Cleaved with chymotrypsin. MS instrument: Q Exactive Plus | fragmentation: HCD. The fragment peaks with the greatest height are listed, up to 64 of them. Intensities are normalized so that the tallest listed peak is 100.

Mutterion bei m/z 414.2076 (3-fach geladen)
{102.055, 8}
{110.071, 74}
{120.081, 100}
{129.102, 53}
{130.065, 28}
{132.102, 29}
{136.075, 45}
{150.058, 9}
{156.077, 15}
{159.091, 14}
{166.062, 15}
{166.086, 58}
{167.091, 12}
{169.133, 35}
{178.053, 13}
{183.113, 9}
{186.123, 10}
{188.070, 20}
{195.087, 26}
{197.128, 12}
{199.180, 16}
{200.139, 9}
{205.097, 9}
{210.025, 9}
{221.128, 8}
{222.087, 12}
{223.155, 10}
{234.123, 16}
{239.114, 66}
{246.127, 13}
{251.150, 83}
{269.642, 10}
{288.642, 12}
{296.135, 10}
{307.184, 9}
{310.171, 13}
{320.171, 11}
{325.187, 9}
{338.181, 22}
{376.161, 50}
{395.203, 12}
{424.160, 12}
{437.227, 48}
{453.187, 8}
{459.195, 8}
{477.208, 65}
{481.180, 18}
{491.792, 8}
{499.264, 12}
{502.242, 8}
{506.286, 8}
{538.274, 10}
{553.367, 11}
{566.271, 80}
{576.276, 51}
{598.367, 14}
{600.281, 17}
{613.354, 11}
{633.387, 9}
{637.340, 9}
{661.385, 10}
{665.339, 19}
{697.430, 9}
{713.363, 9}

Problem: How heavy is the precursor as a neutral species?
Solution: With 1.00728 as the proton mass, (m/z − 1.00728) × 3 = 1239.601 Da.

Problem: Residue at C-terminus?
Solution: Tyrosine, symbol Y.

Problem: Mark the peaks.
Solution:
376.161,y3
477.208,y4
576.276,y5
288.642,y5^2
251.150,b2
437.227,b3
566.271,b4
665.339,b5
459.195,y4-18
223.155,a2
538.274,a4
637.340,a5
167.091,int(HG-28)
195.087,int(HG)
239.114,int(TH)
296.135,int(THG)
320.171,int(VTH-18)
338.181,int(VTH)
395.203,int(VTHG)
453.187,int(HWE)
102.055,E immonium
110.071,H immonium
136.075,Y immonium
159.091,W immonium

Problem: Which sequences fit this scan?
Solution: LHWEVVTHGY
Confidence: 0.99
Could also be: none

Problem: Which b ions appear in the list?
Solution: b2, b3, b4 and b5.

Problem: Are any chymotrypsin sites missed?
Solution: 2 skipped, after L1 and W3.